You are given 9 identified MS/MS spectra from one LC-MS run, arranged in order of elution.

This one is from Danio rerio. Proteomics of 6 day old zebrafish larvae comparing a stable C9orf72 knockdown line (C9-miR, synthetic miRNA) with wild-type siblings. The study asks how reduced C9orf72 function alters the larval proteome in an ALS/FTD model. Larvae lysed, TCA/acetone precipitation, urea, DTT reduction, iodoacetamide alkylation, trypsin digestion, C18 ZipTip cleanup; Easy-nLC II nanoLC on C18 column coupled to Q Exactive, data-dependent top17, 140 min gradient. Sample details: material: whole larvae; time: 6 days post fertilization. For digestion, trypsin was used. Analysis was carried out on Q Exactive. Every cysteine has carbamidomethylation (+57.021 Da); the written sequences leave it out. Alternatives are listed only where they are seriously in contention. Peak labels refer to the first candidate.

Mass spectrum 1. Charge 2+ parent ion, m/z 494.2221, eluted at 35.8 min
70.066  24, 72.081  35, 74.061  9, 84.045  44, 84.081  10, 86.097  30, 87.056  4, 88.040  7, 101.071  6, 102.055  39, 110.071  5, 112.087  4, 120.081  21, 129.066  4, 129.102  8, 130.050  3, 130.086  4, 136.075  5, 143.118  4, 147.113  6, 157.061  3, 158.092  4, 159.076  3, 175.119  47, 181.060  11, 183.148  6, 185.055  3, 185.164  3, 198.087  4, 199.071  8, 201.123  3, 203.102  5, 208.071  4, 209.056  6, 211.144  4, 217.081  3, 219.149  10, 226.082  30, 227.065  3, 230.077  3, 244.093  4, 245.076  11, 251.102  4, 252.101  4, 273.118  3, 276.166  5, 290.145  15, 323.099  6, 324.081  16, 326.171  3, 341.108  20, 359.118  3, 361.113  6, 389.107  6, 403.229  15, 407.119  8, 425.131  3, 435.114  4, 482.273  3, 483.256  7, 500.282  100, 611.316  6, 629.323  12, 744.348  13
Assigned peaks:
175.12	y1 +R
290.15	y2 +D
403.23	y3 +L
500.28	y4 +P
629.32	y5 +E
744.35	y6 +D
244.09	b2 +EN
359.12	b3 +D
158.09	y1-NH3
273.12	y2-NH3
482.27	y4-H2O
483.26	y4-NH3
611.32	y5-H2O
226.08	b2-H2O
227.07	b2-NH3
341.11	b3-H2O
102.06	a1
183.15	int(PL-CO)
211.14	int(PL)
217.08	int(DE-CO)
230.08	int(ND)
245.08	int(DE)
326.17	int(PLD)
70.07	imm P
84.05	imm E-H2O
86.10	imm L/I
87.06	imm N
88.04	imm D
112.09	imm R-NH3
Putative peptide: ENDEPLDR, probability 99%
Calculated mass: 986.4305 Da; Precursor error: -0.9 ppm; Backbone bonds with an ion: 6 of 7; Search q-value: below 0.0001; Source protein: Titin isoform X1 (ttn.1, A0AC58GHJ4)

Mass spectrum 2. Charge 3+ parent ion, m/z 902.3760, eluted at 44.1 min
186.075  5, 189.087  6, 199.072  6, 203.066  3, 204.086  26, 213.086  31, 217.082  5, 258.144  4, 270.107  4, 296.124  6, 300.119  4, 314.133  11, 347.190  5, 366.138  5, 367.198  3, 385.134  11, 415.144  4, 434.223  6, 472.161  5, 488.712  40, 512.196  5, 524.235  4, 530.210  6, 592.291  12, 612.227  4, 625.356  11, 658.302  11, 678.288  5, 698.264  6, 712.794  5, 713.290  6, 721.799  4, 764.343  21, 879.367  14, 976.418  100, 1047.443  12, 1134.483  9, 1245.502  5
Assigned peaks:
347.19	y3 +AEK
434.22	y4 +S
592.29	y6 +SA
764.34	y8 +GD
879.37	y9 +D
976.42	y10 +P
488.71	y10^2
1047.44	y11 +A
524.24	y11^2
1134.48	y12 +S
217.08	b2 +ES
314.13	b3 +P
530.21	b5 +DT
258.14	y2-H2O
199.07	b2-H2O
296.12	b3-H2O
512.20	b5-H2O
189.09	a2
203.07	int(DS)
213.09	int(PD)
270.11	int(GPD)
300.12	int(SPD)
385.13	int(PDGD)
415.14	int(PDSD)
658.30	int(PDTTDK)
Putative peptide: ESPDTTDKPEGPDSDSAPDGDSASAEK, probability 90%
Calculated mass: 2704.1108 Da; Precursor error: -1.7 ppm; Backbone bonds with an ion: 11 of 26; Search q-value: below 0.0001; Source protein: Protein starmaker (stm, A2VD23)

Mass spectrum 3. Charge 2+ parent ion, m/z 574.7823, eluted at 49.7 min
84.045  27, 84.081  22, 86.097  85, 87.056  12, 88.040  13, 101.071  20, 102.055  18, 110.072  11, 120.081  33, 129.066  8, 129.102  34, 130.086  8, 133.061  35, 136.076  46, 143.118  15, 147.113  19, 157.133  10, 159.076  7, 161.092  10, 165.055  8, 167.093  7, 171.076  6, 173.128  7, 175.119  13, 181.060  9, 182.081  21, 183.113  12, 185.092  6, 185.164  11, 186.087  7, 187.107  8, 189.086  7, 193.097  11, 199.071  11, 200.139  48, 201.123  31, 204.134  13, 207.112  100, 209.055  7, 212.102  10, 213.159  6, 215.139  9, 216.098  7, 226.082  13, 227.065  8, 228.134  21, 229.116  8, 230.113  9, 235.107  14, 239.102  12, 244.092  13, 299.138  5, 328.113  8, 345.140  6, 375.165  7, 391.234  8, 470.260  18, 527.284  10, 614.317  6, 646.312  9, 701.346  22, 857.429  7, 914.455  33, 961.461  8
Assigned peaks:
147.11	y1 +K
470.26	y4 +PPE
527.28	y5 +G
614.32	y6 +S
701.35	y7 +S
857.43	y9 +GV
914.46	y10 +G
235.11	b2 +SF
129.10	y1-H2O
130.09	y1-NH3
207.11	a2
84.05	imm E-H2O
84.08	imm K-NH3
102.06	imm E
120.08	imm F
Putative peptide: SFGGVSSGPPEK, probability 99%
Calculated mass: 1147.5510 Da; Precursor error: -0.8 ppm; Backbone bonds with an ion: 7 of 11; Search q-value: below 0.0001; Source protein: Very long-chain specific acyl-CoA dehydrogenase, mitochondrial (acadvl, A0AB32TU96)

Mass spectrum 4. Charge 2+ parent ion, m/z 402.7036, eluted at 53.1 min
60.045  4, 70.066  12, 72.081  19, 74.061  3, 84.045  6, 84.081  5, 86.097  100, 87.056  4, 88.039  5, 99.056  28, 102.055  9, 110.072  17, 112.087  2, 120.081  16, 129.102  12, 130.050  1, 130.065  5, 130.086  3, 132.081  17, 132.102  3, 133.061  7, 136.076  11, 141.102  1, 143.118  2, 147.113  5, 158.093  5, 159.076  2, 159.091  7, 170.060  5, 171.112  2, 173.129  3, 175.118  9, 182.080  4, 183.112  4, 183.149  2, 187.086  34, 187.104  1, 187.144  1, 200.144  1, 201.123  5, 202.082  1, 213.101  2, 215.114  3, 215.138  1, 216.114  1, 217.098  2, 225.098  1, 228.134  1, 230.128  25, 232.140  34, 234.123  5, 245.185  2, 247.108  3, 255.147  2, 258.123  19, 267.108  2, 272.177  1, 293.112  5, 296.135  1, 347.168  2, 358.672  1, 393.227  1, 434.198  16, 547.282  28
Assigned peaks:
175.12	y1 +R
232.14	y2 +G
347.17	y3 +D
434.20	y4 +S
547.28	y5 +L
258.12	b2 +AW
158.09	y1-NH3
215.11	y2-NH3
358.67	y6-NH3^2
230.13	a2
173.13	int(LS-CO)
183.11	int(LS-H2O)
201.12	int(LS)
60.05	imm S
86.10	imm L/I
88.04	imm D
112.09	imm R-NH3
159.09	imm W
Putative peptide: AWLSDGR, probability 98%
Calculated mass: 803.3926 Da; Precursor error: +0.1 ppm; Backbone bonds with an ion: 5 of 6; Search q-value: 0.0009

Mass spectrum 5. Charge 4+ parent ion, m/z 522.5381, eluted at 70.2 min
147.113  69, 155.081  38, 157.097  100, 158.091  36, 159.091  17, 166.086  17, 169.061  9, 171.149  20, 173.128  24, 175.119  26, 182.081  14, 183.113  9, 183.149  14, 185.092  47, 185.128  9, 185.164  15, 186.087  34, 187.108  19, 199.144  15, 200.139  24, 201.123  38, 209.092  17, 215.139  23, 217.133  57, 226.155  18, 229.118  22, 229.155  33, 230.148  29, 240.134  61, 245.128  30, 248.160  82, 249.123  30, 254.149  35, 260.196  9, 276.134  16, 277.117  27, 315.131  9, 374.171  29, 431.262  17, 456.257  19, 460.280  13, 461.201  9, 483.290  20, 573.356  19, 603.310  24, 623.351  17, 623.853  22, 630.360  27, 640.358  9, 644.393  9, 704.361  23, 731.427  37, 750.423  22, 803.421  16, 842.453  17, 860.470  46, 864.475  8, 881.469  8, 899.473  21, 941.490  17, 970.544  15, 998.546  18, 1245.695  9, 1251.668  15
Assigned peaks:
147.11	y1 +K
248.16	y2 +T
864.48	y8
1245.70	y11 +PQR
623.35	y11^2
185.09	b2 +SP
461.20	b4 +FE
230.15	y2-H2O
157.10	a2
254.15	int(PGV)
374.17	int(PFE)
623.85	y11^2 M+1
Putative peptide: SPFEKPGVPQRPFVSSVTK, probability 90%
Calculated mass: 2086.1211 Da; Precursor error: +1.0 ppm; Backbone bonds with an ion: 6 of 18; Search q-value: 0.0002; Source protein: Titin isoform X1 (ttn.2, A0AC58GHF7)
Likely also present: NAESAIEALK/2 at m/z 523.28, with b2 186.09, y2 260.20, b3 315.13, y4 460.28, y5 573.36, y6 644.39, y7 731.43, y8 860.47

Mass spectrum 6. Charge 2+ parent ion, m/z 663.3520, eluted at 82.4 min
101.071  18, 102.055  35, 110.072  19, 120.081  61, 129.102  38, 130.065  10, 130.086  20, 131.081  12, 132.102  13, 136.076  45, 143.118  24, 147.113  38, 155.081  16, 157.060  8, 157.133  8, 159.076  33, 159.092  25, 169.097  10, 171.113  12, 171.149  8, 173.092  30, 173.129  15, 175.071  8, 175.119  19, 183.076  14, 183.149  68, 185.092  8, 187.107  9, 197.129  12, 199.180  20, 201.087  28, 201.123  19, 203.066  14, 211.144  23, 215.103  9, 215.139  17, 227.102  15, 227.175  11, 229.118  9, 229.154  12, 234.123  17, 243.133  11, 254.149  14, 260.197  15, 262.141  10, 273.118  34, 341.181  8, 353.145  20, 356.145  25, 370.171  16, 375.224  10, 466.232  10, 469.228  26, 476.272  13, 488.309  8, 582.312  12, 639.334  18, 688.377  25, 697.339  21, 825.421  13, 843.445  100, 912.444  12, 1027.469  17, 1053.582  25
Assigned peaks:
147.11	y1 +K
262.14	y2 +D
375.22	y3 +L
488.31	y4 +L
843.45	y7 +PEE
1053.58	y9 +PI
159.08	b2 +TG
273.12	b3 +N
370.17	b4 +P
129.10	y1-H2O
130.09	y1-NH3
353.15	b4-NH3
466.23	b5-NH3
131.08	a2
356.15	int(PEE)
469.23	int(IPEE)
582.31	int(PEELL)
697.34	int(PEELLD)
102.06	imm E
Putative peptide: TGNPIPEELLDK, probability 99%
Calculated mass: 1324.6874 Da; Precursor error: +1.5 ppm; Backbone bonds with an ion: 8 of 11; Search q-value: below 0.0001; Source protein: Thimet oligopeptidase isoform X1 (thop1, A0AC58GQ34)
Likely also present: EAVDSWYSEIK/2 at m/z 663.81, with b2 201.09, y2 260.20, y4 476.27, y5 639.33, y7 912.44, y8 1027.47

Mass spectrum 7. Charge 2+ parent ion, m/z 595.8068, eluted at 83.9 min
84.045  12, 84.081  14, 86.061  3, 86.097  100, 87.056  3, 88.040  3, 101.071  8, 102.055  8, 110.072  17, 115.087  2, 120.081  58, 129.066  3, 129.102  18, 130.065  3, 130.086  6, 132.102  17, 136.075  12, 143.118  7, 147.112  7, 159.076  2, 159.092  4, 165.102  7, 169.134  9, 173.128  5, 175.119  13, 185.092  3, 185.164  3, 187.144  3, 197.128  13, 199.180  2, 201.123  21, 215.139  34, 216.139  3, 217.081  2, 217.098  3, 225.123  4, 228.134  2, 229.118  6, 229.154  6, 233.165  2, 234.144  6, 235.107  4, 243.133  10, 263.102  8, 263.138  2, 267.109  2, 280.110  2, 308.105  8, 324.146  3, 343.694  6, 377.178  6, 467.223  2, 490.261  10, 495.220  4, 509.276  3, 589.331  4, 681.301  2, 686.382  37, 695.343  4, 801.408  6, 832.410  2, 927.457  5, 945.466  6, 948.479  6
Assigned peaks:
175.12	y1 +R
377.18	y3 +SD
490.26	y4 +I
589.33	y5 +V
686.38	y6 +P
343.69	y6^2
801.41	y7 +D
948.48	y8 +F
243.13	b2 +EL
225.12	b2-H2O
102.06	a1
215.14	a2
169.13	int(PV-CO)
173.13	int(IS-CO)
197.13	int(PV)
201.12	int(IS)
235.11	int(FD-CO)
263.10	int(FD)
84.05	imm E-H2O
86.10	imm L/I
88.04	imm D
120.08	imm F
Putative peptide: ELFDPVISDR, probability 99%
Calculated mass: 1189.5979 Da; Precursor error: +1.0 ppm; Backbone bonds with an ion: 7 of 9; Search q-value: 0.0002; Source protein: creatine kinase (ckmb, A8E5L0)

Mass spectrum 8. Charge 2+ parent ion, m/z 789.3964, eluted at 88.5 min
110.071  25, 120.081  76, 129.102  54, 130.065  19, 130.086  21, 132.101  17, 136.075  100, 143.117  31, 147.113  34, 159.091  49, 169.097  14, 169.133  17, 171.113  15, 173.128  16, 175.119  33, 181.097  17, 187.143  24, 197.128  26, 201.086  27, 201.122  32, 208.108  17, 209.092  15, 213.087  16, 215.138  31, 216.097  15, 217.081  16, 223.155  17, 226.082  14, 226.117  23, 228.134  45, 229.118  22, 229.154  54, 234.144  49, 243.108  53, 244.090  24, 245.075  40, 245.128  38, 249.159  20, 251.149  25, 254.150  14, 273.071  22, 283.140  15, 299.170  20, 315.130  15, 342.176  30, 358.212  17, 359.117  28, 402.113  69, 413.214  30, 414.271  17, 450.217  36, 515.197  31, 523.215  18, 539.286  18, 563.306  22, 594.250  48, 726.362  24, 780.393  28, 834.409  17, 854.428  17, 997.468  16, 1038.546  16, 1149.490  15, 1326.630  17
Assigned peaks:
147.11	y1 +K
234.14	y2 +S
450.22	y4 +TD
563.31	y5 +L
726.36	y6 +Y
854.43	y7 +Q
1038.55	y9 +AL
226.12	b2 +QP
129.10	y1-H2O
130.09	y1-NH3
208.11	b2-H2O
209.09	b2-NH3
523.22	b5-NH3
594.25	b6-NH3
834.41	b8-H2O
997.47	b9-H2O
1326.63	b12-H2O
780.39	prec-H2O^2
299.17	int(NAL)
315.13	int(AEN)
136.08	imm Y
Putative peptide: QPAENALQYLTDSK, probability 99%
Calculated mass: 1576.7733 Da; Precursor error: +3.1 ppm; Backbone bonds with an ion: 8 of 13; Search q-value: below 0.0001; Source protein: E1 ubiquitin-activating enzyme (uba1, A0A8M2B975)

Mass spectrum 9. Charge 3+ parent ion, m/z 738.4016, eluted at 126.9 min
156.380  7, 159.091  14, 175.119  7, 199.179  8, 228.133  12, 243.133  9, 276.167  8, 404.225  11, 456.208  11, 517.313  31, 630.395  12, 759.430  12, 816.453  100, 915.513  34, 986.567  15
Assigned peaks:
175.12	y1 +R
276.17	y2 +T
404.23	y3 +Q
517.31	y4 +L
630.40	y5 +L
759.43	y6 +E
816.45	y7 +G
915.51	y8 +V
986.57	y9 +A
228.13	int(LN)
243.13	int(EL)
456.21	int(PTEQ)
Putative peptide: VGIGAFPTEQLNAVGELLQTR, probability 90%
Calculated mass: 2212.1852 Da; Precursor error: -1.0 ppm; Backbone bonds with an ion: 9 of 20; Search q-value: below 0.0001; Source protein: Adenylosuccinate synthetase isozyme 1 (adss1, Q6NSN5)